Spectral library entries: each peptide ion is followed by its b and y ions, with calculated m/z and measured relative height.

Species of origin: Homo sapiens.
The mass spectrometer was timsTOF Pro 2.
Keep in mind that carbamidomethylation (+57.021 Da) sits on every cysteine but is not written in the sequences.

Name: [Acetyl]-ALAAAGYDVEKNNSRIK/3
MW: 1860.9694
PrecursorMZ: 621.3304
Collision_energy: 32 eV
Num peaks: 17
369.213 402 b(4)+
544.315 999 y(9)++
601.828 471 y(10)++
617.373 169 y(5)+
623.309 636 b(12)++
683.360 668 y(11)++
711.870 410 y(12)++
731.416 270 y(6)+
747.389 503 y(13)++
782.908 992 y(14)++
818.426 812 y(15)++
859.511 377 y(7)+
874.968 83 y(16)++
988.553 259 y(8)+
1087.622 129 y(9)+
1202.649 241 y(10)+
1493.771 223 y(13)+

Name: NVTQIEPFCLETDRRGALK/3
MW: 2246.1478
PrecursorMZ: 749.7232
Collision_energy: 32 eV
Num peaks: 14
214.119 159 b(2)+
315.166 173 b(3)+
443.225 364 b(4)+
544.357 329 y(5)+
556.309 182 b(5)+
685.352 306 b(6)+
700.458 53 y(6)+
781.909 267 y(13)++
782.404 514 b(7)+
846.430 203 y(14)++
902.972 638 y(15)++
967.002 379 y(16)++
1017.526 999 y(17)++
1051.028 317 b(18)++

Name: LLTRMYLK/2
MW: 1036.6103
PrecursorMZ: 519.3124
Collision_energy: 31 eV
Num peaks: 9
423.260 504 y(3)+
484.324 429 b(4)+
554.301 491 y(4)+
615.365 795 b(5)+
710.402 250 y(5)+
778.428 762 b(6)+
811.449 903 y(6)+
891.512 999 b(7)+
924.534 682 y(7)+

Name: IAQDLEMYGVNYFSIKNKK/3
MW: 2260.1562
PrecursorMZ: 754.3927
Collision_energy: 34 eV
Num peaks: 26
313.187 253 b(3)+
389.251 230 y(3)+
428.214 117 b(4)+
514.300 436 y(8)++
517.346 353 y(4)+
541.298 246 b(5)+
571.322 336 y(9)++
630.430 130 y(5)+
649.367 420 y(11)++
670.341 176 b(6)+
717.462 127 y(6)+
730.898 716 y(12)++
796.419 626 y(13)++
801.381 240 b(7)+
860.940 160 y(14)++
864.530 286 y(7)+
917.482 423 y(15)++
964.444 220 b(8)+
974.995 646 y(16)++
1021.466 286 b(9)+
1027.594 83 y(8)+
1039.025 999 y(17)++
1074.543 416 y(18)++
1120.534 160 b(10)+
1141.636 180 y(9)+
1297.726 193 y(11)+